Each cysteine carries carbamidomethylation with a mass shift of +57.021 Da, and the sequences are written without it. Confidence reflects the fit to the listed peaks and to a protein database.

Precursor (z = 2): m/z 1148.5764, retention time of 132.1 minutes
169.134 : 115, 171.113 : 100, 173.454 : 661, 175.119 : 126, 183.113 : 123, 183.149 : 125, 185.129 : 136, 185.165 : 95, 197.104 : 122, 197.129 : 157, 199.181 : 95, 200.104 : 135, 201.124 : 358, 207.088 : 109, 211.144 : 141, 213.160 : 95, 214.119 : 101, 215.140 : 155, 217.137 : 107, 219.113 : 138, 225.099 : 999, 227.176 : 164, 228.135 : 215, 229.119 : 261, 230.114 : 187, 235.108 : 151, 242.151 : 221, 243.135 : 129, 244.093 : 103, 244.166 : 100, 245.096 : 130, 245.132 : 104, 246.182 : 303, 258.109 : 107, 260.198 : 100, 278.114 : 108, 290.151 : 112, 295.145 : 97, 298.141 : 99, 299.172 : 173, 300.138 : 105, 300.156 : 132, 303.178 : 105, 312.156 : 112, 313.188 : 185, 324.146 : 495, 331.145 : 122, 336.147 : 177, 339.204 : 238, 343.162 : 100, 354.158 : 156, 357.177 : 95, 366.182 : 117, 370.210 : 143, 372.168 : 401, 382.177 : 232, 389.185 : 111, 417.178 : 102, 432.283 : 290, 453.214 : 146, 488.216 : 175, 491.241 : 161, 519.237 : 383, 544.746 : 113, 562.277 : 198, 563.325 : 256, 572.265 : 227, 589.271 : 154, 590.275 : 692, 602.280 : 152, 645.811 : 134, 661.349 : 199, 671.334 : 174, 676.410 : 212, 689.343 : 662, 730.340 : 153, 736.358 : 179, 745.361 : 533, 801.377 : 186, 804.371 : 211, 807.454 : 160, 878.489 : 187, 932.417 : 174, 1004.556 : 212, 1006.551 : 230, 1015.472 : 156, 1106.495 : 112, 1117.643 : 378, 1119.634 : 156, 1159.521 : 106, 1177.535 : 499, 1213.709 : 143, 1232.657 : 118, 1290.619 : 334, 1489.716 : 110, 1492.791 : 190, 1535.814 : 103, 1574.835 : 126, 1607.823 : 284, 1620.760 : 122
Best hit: HSFFAVN[Deamidated]GTSGAIQAMIMSVVK
Certainty: 0.99
Alternatives: none found
PTMs: deamidation on N7
Intensity explained: 59%
Cleavages seen: 15 of 21
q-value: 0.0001
Taxon: Fusobacterium nucleatum
Labelled peaks: 171.113 [int AV] | 185.129 [int AI] | 197.104 [a2] | 200.104 [int QA] | 207.088 [b2-H2O] | 217.137 [int MI-CO] | 219.113 [int FA] | 225.099 [b2] | 235.108 [int SF] | 242.151 [int IQ] | 245.132 [int MI] | 246.182 [y2] | 295.145 [int FF] | 313.188 [int AIQ] | 331.145 [int QAM] | 343.162 [int AVN[Deamidated]G] | 354.158 [b3-H2O] | 366.182 [int FFA] | 370.210 [int GAIQ] | 372.168 [b3] | 382.177 [int SFF] | 432.283 [y4] | 453.214 [int SFFA] | 491.241 [a4] | 519.237 [b4] | 544.746 [b11-H2O++] | 562.277 [a5] | 563.325 [y5] | 572.265 [b5-H2O] | 589.271 [b12++] | 590.275 [b5] | 645.811 [b13++] | 661.349 [a6] | 671.334 [b6-H2O] | 676.410 [y6] | 689.343 [b6] | 736.358 [b15-H2O++] | 745.361 [b15++] | 804.371 [b7] | 807.454 [y7] | 878.489 [y8] | 1006.551 [y9] | 1106.495 [b11] | 1119.634 [y10] | 1159.521 [b12-H2O] | 1177.535 [b12] | 1290.619 [b13] | 1489.716 [b15] | 1492.791 [y15] | 1607.823 [y16] | 1620.760 [b16]

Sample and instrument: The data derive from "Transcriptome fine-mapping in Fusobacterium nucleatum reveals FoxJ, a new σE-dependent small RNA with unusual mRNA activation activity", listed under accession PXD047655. The sample material stems from Fusobacterium nucleatum subsp. nucleatum ATCC 23726. The protease used was trypsin. The peptide ions were fragmented by HCD; the mass spectrometer was Orbitrap Fusion.